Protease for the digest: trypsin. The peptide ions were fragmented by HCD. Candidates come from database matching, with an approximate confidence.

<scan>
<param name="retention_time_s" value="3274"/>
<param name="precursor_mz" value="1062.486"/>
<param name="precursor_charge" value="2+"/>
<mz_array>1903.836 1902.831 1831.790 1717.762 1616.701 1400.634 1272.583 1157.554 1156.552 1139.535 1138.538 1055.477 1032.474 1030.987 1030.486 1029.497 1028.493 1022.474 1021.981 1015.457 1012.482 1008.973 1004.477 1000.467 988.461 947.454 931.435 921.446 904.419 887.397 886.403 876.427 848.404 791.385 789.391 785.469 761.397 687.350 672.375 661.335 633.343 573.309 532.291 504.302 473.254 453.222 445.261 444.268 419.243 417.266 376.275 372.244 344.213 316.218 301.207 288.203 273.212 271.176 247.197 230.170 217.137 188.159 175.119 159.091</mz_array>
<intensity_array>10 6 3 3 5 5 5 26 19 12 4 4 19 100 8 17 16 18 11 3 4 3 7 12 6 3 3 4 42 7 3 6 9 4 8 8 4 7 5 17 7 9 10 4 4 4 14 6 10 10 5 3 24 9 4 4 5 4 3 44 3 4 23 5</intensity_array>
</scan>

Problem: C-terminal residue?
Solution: R (arginine).

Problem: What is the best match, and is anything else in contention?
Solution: (tmt)-NTSEQDQPM(ox)GGWEMIR - 0.99

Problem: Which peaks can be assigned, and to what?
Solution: 159.091 = immonium W; 175.119 = y1; 230.170 = tag ion; 271.176 = y2-NH3; 288.203 = y2; 316.218 = a1; 344.213 = b1; 417.266 = a2; 419.243 = y3; 445.261 = b2; 504.302 = a3; 532.291 = b3; 633.343 = a4; 661.335 = b4; 761.397 = a5; 789.391 = b5; 791.385 = y6; 848.404 = y7; 876.427 = a6; 886.403 = b6-H2O; 887.397 = b6-NH3; 904.419 = b6; 1004.477 = a7; 1015.457 = b7-NH3; 1028.493 = y9-CH4SO; 1029.497 = y9-CH4SO 13C; 1030.486 = parent-CH4SO^2+; 1032.474 = b7; 1156.552 = y10-CH4SO; 1157.554 = y10-CH4SO 13C